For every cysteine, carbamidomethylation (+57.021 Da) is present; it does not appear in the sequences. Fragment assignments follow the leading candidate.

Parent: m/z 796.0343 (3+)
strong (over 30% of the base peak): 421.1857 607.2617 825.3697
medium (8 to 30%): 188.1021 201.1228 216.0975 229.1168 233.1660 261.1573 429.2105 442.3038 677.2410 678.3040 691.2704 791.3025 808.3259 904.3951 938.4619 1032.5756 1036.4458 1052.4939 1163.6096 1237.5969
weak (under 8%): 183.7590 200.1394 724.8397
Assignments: 261.1573 [y3 +GGK], 421.1857 [y4 +C], 607.2617 [y5 +W], 678.3040 [y6 +A], 825.3697 [y7 +F], 938.4619 [y8 +I], 1052.4939 [y9 +N], 1237.5969 [y11 +GQ], 216.0975 [b2 +NT], 808.3259 [b7], 1036.4458 [b9 +LD], 724.8397 [y13-17^2], 677.2410 [b6-18], 791.3025 [b7-17], 904.3951 [b8-17], 188.1021 [a2], 201.1228 [internal LD-28], 229.1168 [internal LD]
Rank 1: NTGDCFILDLGQNIFAWCGGK
ID confidence: firm, 99%
Formula: C105H156N28O32S2 | Calculated mass: 2385.0882 Da | Explained intensity: 82% | Cleavages seen: 11 of 20 | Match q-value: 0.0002 | Neutral mass: 2385.081 Da | Order not shown by the fragments: N1-T2, G3-I7, L8-D9, G11-Q12, G19-K21

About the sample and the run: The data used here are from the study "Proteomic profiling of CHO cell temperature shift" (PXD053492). The sample originates from Cricetulus griseus. Proteins were digested with trypsin. Which instrument and fragmentation? Orbitrap Eclipse and HCD.